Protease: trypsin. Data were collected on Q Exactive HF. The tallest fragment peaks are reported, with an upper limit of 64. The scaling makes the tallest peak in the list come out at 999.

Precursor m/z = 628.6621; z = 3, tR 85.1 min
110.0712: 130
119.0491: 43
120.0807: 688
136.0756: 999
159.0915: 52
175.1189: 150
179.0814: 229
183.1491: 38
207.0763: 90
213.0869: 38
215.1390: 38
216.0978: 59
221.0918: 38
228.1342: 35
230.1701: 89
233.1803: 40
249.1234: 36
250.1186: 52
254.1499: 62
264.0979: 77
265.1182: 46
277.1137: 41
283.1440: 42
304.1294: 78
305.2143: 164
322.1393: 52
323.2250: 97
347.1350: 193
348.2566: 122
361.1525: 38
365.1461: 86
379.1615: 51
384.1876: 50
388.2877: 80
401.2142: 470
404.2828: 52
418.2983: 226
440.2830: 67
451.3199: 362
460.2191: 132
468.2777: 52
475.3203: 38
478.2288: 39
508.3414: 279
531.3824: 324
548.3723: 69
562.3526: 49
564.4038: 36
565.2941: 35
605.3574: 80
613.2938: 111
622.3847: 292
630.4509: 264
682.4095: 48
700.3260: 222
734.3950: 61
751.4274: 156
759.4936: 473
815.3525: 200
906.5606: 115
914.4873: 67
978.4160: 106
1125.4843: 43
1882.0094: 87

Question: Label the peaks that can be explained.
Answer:
  175.1189 y1 +R
  401.2142 y3 +PE
  613.2938 y5 +PD
  700.3260 y6 +S
  815.3525 y7 +D
  978.4160 y8 +Y
  1125.4843 y9 +F
  418.2983 b1 +[+304.2071]-L
  531.3824 b2 +L
  630.4509 b3 +V
  759.4936 b4 +E
  906.5606 b5 +F
  384.1876 y3-17
  213.0869 int(PD)
  120.0807 Imm-F
  136.0756 Imm-Y
  305.2143 whole tag

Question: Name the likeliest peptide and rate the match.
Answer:
1. [+304.2071]-LLVEFYDSPDPER 0.99

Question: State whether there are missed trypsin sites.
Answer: There are none.

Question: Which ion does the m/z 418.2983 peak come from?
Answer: That peak, m/z 418.2983, is b1: the first residue (L), charge 1+.

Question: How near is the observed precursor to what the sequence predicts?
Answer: Referenced to the computed m/z of 628.6619, the error is +0.4 ppm.

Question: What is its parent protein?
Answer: 1-acylglycerol-3-phosphate O-acyltransferase 5 (Agpat5, A0ABK0M2Y8), residues 292 to 304.